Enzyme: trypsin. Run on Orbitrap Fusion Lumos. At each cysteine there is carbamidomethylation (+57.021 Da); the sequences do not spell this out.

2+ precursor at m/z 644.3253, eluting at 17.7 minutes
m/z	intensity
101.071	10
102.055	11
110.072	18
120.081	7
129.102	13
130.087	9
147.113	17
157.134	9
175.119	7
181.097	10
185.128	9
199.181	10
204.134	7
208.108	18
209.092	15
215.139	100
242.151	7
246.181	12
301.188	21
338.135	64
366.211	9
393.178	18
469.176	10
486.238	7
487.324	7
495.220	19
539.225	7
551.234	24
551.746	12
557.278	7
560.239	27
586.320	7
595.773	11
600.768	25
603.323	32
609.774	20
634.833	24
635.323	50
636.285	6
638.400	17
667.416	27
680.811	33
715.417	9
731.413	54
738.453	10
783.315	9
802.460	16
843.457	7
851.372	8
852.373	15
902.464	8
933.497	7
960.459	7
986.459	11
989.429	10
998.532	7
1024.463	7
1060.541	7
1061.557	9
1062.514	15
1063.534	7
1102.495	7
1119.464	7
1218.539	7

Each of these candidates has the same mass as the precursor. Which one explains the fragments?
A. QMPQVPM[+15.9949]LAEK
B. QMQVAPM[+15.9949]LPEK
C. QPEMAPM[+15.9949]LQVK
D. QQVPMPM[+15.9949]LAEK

The answer is QPEMAPM[+15.9949]LQVK, option C.

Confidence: 0.99
Explained peaks: 147.113 y1; 246.181 y2; 487.324 y4; 731.413 y6; 366.211 y6²⁺; 802.460 y7; 933.497 y8; 129.102 y1-H2O; 130.087 y1-NH3; 667.416 y6-CH4SO; 738.453 y7-CH4SO; 998.532 y9-CH4SO; 208.108 b2-H2O; 209.092 b2-NH3; 338.135 b3-NH3; 469.176 b4-NH3; 539.225 b5-H2O; 636.285 b6-H2O; 783.315 b7-H2O; 1024.463 b9-H2O; 101.071 a1; 635.323 parent-H2O²⁺; 486.238 int(PM[+15.9949]LQ); 102.055 imm. E